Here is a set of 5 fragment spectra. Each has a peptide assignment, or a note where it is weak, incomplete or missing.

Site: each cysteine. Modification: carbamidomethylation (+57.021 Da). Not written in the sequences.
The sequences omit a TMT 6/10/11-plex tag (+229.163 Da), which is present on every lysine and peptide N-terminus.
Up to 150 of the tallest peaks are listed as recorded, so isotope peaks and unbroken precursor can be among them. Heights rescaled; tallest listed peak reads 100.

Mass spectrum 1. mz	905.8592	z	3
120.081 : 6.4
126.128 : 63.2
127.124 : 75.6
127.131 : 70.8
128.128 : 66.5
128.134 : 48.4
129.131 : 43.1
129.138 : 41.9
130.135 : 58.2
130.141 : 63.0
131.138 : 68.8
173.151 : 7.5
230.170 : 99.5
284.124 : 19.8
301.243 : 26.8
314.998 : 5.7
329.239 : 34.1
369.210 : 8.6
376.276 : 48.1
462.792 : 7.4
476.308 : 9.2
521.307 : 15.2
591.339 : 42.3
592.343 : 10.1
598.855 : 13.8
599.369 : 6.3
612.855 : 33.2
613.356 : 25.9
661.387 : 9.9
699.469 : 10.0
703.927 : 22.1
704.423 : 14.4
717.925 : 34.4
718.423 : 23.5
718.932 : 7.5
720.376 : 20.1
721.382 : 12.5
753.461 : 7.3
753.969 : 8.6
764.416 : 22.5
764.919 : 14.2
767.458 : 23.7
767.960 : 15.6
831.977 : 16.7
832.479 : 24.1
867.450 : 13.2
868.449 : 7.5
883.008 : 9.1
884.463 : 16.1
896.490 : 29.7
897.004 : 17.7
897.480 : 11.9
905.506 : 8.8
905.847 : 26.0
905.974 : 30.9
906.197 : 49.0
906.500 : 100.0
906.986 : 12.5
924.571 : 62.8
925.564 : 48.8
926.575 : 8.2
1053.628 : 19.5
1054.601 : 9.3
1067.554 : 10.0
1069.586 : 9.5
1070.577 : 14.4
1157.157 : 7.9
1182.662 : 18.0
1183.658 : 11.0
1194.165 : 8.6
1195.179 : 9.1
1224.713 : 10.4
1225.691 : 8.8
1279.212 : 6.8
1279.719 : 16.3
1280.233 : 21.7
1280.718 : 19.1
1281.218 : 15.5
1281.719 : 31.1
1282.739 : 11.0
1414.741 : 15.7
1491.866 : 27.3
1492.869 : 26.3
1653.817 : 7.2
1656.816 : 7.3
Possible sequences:
* VFDEFKPLVEEPQN(-17.03)LIK (0.60)
* VFDEFKPLVEEPQ(-17.03)NLIK (0.10)
The doubt is over which residue is modified.
Fragment ions (best match): 376.276 (y1) | 699.469 (y4) | 924.571 (y6) | 462.792 (y6++) | 1053.628 (y7) | 1182.662 (y8) | 1281.719 (y9) | 1491.866 (y11) | 1194.165 (y16++) | 329.239 (b1) | 476.308 (b2) | 591.339 (b3) | 720.376 (b4) | 867.450 (b5) | 1224.713 (b6) | 612.855 (b6++) | 661.387 (b7++) | 717.925 (b8++) | 767.458 (b9++) | 831.977 (b10++) | 896.490 (b11++) | 1054.601 (y14-NH3++) | 301.243 (a1) | 120.081 (imm F) | 230.170 (whole tag) | 126.128 (tag reporter) | 127.124 (tag reporter) | 127.131 (tag reporter) | 128.128 (tag reporter) | 128.134 (tag reporter) | 129.131 (tag reporter) | 129.138 (tag reporter) | 130.135 (tag reporter) | 130.141 (tag reporter) | 131.138 (tag reporter) | 592.343 (b3 M+1) | 613.356 (b6++ M+1) | 718.423 (b8++ M+1) | 721.382 (b4 M+1) | 767.960 (b9++ M+1) | 832.479 (b10++ M+1) | 868.449 (b5 M+1) | 1183.658 (y8 M+1) | 1492.869 (y11 M+1)

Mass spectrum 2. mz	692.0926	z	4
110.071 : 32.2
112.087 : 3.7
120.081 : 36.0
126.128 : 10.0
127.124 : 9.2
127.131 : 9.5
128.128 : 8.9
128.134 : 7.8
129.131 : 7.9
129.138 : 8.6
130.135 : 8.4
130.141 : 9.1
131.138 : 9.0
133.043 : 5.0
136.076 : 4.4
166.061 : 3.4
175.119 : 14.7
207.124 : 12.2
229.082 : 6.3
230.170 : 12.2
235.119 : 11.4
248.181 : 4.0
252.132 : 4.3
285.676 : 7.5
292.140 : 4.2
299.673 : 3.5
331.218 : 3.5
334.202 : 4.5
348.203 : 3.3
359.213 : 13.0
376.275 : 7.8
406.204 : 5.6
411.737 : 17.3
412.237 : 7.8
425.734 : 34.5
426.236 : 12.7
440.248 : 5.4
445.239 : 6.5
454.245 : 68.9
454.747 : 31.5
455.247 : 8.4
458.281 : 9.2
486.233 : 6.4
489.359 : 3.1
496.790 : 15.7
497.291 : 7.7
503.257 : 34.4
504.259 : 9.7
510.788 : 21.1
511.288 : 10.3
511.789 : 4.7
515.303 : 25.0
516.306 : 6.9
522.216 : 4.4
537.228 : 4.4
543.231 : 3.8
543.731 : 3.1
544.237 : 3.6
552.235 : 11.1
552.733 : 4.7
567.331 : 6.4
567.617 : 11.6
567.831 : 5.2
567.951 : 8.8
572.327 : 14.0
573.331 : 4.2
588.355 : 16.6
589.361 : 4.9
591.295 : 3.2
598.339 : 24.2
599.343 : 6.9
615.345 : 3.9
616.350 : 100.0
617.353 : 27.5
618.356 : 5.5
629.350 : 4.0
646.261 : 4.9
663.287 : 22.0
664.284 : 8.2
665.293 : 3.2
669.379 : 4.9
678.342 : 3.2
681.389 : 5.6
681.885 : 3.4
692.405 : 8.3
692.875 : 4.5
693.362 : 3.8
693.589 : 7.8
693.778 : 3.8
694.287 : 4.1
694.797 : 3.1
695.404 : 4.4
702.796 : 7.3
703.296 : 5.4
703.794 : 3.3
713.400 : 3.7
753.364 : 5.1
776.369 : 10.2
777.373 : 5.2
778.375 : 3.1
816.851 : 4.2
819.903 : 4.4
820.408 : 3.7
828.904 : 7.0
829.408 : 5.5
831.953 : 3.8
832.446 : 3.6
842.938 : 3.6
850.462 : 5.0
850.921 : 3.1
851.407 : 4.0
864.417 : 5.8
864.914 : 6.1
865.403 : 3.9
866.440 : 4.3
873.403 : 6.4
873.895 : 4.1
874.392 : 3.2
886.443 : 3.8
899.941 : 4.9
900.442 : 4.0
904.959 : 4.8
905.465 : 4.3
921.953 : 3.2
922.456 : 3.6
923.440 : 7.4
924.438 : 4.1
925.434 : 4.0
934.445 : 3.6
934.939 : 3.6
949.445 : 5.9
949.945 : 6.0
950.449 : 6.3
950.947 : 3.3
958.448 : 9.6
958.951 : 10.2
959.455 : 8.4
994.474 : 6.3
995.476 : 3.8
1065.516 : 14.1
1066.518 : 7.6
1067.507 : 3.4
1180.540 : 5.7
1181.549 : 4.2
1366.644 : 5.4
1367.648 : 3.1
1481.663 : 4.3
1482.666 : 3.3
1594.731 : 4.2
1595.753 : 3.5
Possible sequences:
* EVGTPHGIILDSVDAAFICPGSSR with a potassium ion in place of a proton (+37.956 Da); the site is not settled (0.90)
Fragment ions: 175.119 (y1) | 406.204 (y4) | 503.257 (y5) | 252.132 (y5++) | 663.287 (y6) | 776.369 (y7) | 923.440 (y8) | 994.474 (y9) | 1065.516 (y10) | 1180.540 (y11) | 1366.644 (y13) | 816.851 (y15++) | 873.403 (y16++) | 958.448 (y18++) | 359.213 (b1) | 458.281 (b2) | 515.303 (b3) | 616.350 (b4) | 713.400 (b5) | 850.462 (b6) | 425.734 (b6++) | 454.245 (b7++) | 510.788 (b8++) | 567.331 (b9++) | 850.921 (b14++) | 886.443 (b15++) | 486.233 (y5-NH3) | 646.261 (y6-NH3) | 949.445 (y18-H2O++) | 598.339 (b4-H2O) | 445.239 (b7-H2O++) | 331.218 (a1) | 588.355 (a4) | 922.456 (prec+++) | 207.124 (PH-CO internal) | 235.119 (PH internal) | 292.140 (PHG internal) | 110.071 (imm H) | 112.087 (imm R-NH3) | 120.081 (imm F) | 133.043 (imm C(cam)) | 230.170 (whole tag) | 126.128 (tag reporter) | 127.124 (tag reporter) | 127.131 (tag reporter) | 128.128 (tag reporter) | 128.134 (tag reporter) | 129.131 (tag reporter) | 129.138 (tag reporter) | 130.135 (tag reporter) | 130.141 (tag reporter) | 131.138 (tag reporter) | 426.236 (b6++ M+1) | 454.747 (b7++ M+1) | 455.247 (b7++ M+2) | 504.259 (y5 M+1) | 511.288 (b8++ M+1) | 511.789 (b8++ M+2) | 516.306 (b3 M+1) | 567.831 (b9++ M+1) | 589.361 (a4 M+1) | 599.343 (b4-H2O M+1) | 617.353 (b4 M+1) | 618.356 (b4 M+2) | 777.373 (y7 M+1) | 778.375 (y7 M+2) | 924.438 (y8 M+1) | 925.434 (y8 M+2) | 949.945 (y18-H2O++ M+1) | 950.449 (y18-H2O++ M+2) | 950.947 (y18-H2O++ M+3) | 958.951 (y18++ M+1) | 959.455 (y18++ M+2) | 995.476 (y9 M+1) | 1066.518 (y10 M+1) | 1181.549 (y11 M+1) | 1367.648 (y13 M+1)

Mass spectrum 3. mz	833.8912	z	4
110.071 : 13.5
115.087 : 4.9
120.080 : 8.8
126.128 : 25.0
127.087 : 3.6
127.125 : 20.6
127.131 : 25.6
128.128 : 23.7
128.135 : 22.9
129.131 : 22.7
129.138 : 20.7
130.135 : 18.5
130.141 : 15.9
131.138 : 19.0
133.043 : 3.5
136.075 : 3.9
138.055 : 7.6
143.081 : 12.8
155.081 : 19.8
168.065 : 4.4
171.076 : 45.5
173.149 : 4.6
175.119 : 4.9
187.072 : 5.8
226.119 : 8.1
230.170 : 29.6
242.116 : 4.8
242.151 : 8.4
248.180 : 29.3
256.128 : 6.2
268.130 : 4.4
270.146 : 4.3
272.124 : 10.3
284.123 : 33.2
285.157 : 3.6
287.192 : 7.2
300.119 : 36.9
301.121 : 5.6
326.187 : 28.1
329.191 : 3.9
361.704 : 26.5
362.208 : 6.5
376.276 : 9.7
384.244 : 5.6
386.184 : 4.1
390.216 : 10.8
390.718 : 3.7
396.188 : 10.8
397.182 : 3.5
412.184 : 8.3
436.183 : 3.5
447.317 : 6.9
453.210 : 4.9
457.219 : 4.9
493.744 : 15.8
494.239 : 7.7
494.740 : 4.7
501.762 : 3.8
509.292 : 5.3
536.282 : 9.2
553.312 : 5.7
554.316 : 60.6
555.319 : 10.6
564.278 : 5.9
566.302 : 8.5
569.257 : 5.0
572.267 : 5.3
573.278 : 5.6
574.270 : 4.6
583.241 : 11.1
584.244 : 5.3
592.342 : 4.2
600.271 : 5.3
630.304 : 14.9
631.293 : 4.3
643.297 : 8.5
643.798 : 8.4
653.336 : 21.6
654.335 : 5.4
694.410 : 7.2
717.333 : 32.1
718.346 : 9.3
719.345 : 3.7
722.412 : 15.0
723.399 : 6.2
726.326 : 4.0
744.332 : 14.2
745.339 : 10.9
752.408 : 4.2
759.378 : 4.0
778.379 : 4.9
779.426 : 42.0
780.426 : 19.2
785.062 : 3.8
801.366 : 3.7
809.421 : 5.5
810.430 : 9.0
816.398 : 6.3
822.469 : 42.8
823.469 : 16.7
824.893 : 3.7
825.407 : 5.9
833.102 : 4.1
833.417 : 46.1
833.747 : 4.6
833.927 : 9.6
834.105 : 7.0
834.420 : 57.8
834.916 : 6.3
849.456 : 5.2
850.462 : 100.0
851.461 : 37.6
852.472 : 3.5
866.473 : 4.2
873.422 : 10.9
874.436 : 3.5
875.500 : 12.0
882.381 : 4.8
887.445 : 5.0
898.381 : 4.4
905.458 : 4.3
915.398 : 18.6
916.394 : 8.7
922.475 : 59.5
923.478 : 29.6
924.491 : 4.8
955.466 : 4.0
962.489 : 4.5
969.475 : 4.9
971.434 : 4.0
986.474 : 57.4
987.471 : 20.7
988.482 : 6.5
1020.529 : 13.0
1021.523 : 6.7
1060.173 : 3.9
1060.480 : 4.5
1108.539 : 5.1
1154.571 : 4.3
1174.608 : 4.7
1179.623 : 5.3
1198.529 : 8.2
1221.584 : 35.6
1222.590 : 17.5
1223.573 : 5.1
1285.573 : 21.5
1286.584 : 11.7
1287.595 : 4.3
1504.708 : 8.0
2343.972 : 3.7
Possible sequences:
* GPP(+15.99)GPAGAP(+15.99)GPQGFQGNP(+15.99)GEP(+15.99)GEP(+15.99)GVSGP(+15.99)MGPR (0.45)
* GPP(+15.99)GPAGAP(+15.99)GP(+15.99)QGFQGNPGEP(+15.99)GEP(+15.99)GVSGPM(+15.99)GPR (0.30)
The doubt is over which residue is modified.
Fragment ions (best match): 175.119 (y1) | 329.191 (y3) | 573.278 (y5) | 630.304 (y6) | 717.333 (y7) | 816.398 (y8) | 873.422 (y9) | 986.474 (y10) | 493.744 (y10++) | 1285.573 (y13) | 643.297 (y13++) | 287.192 (b1) | 384.244 (b2) | 554.316 (b4) | 722.412 (b6) | 779.426 (b7) | 850.462 (b8) | 1020.529 (b10) | 694.410 (a6) | 822.469 (a8) | 226.119 (GPA internal) | 268.130 (PP(+15.99)G internal) | 270.146 (P(+15.99)GV internal) | 300.119 (P(+15.99)GE internal) | 396.188 (P(+15.99)GPQ internal) | 453.210 (P(+15.99)GPQG internal) | 569.257 (P(+15.99)GEP(+15.99)GV internal) | 120.080 (imm F) | 230.170 (whole tag) | 126.128 (tag reporter) | 127.125 (tag reporter) | 127.131 (tag reporter) | 128.128 (tag reporter) | 128.135 (tag reporter) | 129.131 (tag reporter) | 129.138 (tag reporter) | 130.135 (tag reporter) | 130.141 (tag reporter) | 131.138 (tag reporter) | 301.121 (P(+15.99)GE internal M+1) | 555.319 (b4 M+1) | 643.798 (y13++ M+1) | 780.426 (b7 M+1) | 823.469 (a8 M+1) | 851.461 (b8 M+1) | 852.472 (b8 M+2) | 987.471 (y10 M+1) | 988.482 (y10 M+2) | 1021.523 (b10 M+1) | 1286.584 (y13 M+1) | 1287.595 (y13 M+2)

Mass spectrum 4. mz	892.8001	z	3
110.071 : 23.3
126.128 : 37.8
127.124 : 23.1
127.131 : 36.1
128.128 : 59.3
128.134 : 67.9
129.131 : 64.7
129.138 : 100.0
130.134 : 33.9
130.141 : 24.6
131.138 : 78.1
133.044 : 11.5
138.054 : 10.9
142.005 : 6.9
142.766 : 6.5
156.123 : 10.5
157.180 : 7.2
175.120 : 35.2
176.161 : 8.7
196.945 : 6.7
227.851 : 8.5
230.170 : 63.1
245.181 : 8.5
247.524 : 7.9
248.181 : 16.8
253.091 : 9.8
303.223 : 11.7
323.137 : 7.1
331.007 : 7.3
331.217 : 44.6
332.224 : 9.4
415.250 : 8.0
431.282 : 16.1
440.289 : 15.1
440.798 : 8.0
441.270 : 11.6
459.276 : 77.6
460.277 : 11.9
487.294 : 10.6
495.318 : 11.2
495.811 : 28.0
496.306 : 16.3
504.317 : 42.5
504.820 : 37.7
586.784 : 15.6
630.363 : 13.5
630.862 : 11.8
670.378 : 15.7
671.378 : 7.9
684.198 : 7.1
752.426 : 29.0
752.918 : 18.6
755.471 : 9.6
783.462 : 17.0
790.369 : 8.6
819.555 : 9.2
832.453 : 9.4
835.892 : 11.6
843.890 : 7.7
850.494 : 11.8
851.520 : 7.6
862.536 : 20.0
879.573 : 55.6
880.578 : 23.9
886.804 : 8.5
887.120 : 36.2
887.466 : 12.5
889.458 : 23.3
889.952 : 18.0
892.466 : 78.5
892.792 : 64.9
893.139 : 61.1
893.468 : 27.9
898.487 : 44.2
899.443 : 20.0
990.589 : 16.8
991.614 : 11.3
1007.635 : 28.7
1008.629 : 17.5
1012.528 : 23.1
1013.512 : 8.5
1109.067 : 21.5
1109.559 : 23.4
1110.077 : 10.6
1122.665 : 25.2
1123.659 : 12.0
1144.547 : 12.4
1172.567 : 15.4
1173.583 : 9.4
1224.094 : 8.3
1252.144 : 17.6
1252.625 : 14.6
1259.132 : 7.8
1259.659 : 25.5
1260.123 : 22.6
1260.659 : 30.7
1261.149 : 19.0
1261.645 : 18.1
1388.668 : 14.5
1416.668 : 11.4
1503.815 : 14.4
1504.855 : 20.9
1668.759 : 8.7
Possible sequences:
* TQPNLDNCPFHDQPHLKR with an M+1 precursor (0.99)
Intensity explained: 66% | Cleavages seen: 12 of 17 | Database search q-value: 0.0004
Fragment ions: 175.120 (y1) | 879.573 (y5) | 440.289 (y5++) | 1007.635 (y6) | 504.317 (y6++) | 1122.665 (y7) | 630.363 (y8++) | 1503.815 (y10) | 752.426 (y10++) | 832.453 (y11++) | 889.458 (y12++) | 1109.067 (y16++) | 331.217 (b1) | 459.276 (b2) | 670.378 (b4) | 783.462 (b5) | 898.487 (b6) | 1012.528 (b7) | 1172.567 (b8) | 1416.668 (b10) | 1668.759 (b12) | 862.536 (y5-NH3) | 990.589 (y6-NH3) | 495.811 (y6-NH3++) | 441.270 (b2-H2O) | 303.223 (a1) | 431.282 (a2) | 886.804 (prec-NH3+++) | 892.466 (prec+++) | 253.091 (HD internal) | 110.071 (imm H) | 133.044 (imm C(cam)) | 230.170 (whole tag) | 126.128 (tag reporter) | 127.124 (tag reporter) | 127.131 (tag reporter) | 128.128 (tag reporter) | 128.134 (tag reporter) | 129.131 (tag reporter) | 129.138 (tag reporter) | 130.134 (tag reporter) | 130.141 (tag reporter) | 131.138 (tag reporter) | 460.277 (b2 M+1) | 504.820 (y6++ M+1) | 630.862 (y8++ M+1) | 671.378 (b4 M+1) | 880.578 (y5 M+1) | 1109.559 (y16++ M+1) | 1123.659 (y7 M+1)

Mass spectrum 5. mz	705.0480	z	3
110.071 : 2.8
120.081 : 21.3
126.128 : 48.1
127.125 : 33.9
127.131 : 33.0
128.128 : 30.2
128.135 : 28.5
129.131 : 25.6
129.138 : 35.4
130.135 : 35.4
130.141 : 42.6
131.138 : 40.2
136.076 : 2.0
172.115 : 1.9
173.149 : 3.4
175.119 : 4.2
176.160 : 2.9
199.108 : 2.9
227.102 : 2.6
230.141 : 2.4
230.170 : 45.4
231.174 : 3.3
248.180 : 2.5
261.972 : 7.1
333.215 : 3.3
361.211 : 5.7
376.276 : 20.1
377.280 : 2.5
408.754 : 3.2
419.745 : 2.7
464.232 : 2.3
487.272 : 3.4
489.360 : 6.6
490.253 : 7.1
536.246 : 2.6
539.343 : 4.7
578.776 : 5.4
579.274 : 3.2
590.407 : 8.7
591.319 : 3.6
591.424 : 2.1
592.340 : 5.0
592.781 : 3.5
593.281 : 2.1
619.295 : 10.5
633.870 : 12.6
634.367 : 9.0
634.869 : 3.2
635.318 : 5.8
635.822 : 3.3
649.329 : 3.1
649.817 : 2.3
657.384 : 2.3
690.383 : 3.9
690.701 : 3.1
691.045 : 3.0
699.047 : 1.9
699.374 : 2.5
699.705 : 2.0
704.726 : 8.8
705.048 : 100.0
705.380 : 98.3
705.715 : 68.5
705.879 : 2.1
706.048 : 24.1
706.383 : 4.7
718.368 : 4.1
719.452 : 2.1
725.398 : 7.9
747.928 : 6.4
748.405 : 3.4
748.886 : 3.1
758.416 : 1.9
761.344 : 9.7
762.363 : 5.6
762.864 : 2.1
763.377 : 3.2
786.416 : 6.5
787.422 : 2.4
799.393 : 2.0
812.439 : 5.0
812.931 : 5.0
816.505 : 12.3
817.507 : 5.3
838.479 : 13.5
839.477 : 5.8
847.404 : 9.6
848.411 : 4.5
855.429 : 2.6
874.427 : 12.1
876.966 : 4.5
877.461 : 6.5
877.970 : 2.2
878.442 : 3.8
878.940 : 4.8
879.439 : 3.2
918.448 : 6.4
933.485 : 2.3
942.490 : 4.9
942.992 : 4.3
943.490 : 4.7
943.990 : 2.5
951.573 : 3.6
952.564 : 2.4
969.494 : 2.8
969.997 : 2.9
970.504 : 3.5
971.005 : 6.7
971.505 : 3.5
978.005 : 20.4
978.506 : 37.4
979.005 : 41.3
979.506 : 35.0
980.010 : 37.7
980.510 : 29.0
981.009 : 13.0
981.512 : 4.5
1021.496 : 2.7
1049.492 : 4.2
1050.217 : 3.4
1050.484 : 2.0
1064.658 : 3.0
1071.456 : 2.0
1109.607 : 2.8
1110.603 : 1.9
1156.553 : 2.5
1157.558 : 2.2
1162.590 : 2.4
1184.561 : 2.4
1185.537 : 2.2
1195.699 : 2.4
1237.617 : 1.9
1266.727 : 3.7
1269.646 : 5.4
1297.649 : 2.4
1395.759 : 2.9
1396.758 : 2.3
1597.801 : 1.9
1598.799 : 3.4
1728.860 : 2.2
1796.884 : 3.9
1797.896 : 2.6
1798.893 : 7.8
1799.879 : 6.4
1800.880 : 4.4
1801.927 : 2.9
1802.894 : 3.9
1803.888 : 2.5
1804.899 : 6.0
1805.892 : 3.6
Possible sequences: not identified

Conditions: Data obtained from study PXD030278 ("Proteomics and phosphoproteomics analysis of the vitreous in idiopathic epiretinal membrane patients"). Sample origin: Homo sapiens. Conditions of this sample: material: vitreous humor. For digestion, trypsin was used. Spectra from Orbitrap Exploris 480, fragmentation method HCD.